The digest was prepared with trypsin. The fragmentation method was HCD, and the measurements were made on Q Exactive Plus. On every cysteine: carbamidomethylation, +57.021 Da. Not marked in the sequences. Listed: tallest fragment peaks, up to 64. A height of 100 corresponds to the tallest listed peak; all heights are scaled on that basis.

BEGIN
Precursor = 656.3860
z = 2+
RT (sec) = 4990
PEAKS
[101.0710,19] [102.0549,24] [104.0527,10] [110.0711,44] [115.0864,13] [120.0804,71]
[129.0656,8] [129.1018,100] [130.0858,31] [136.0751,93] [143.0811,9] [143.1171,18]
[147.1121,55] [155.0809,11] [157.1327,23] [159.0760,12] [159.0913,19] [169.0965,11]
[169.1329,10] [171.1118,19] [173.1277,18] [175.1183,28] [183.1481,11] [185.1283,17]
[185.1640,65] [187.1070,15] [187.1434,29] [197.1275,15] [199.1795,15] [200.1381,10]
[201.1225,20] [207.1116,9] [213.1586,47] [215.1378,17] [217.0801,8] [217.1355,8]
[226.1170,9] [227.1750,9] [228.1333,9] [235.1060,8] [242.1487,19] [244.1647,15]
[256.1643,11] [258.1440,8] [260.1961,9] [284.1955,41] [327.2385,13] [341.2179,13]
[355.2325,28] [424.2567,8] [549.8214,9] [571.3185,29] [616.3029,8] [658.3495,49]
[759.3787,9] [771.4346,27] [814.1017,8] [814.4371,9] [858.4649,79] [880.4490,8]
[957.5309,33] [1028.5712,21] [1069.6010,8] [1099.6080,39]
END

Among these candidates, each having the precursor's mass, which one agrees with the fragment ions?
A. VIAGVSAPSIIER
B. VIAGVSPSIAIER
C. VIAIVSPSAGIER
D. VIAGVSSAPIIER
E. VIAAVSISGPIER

Candidate E.

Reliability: confident
Fragment annotation: 102.05: immonium E, 175.12: y1, 185.16: a2, 213.16: b2, 242.15: internal-AAV, 256.16: internal-IAA, 258.14: internal-AVS, 284.20: b3, 327.24: a4, 355.23: b4, 571.32: y5, 658.35: y6, 771.43: y7, 858.46: y8, 957.53: y9, 1028.57: y10, 1099.61: y11